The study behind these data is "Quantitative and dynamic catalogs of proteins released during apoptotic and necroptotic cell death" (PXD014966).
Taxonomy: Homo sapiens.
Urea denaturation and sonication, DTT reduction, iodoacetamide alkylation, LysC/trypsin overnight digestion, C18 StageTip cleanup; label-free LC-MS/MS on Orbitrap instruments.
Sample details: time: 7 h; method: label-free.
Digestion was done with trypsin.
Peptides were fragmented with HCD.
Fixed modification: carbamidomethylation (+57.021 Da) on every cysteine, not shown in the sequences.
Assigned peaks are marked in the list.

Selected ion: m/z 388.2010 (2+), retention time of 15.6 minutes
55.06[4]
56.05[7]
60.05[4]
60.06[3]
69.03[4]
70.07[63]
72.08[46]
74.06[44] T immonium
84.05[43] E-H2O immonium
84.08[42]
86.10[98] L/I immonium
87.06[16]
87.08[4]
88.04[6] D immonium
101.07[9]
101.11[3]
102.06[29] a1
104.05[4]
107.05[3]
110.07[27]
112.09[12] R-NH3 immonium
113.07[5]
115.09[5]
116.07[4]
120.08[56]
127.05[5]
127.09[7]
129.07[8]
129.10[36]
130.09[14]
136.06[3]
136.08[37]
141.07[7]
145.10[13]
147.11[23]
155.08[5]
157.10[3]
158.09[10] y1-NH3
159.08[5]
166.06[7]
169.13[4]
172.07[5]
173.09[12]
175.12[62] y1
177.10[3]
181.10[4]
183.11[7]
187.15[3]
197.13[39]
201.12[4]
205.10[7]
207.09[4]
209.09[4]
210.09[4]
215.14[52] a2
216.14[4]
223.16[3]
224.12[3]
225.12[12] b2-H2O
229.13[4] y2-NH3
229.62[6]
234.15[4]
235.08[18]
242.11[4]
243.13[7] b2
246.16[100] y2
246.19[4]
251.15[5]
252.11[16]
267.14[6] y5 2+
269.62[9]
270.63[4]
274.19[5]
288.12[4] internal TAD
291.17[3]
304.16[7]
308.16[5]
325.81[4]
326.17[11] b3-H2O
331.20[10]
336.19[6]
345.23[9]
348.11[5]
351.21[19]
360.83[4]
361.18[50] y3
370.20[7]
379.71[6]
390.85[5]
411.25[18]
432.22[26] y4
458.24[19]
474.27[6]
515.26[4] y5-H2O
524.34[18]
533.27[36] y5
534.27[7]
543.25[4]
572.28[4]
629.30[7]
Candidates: {"ELTADAR": 0.95}
Modified residues: none; Calculated mass: 774.3872 Da; Bond coverage: 5 of 6; Protein match: LIM and senescent cell antigen-like-containing domain protein 1 (LIMS1, P48059); Location: 167-173; Taxon: Homo sapiens; Neutral mass: 774.387 Da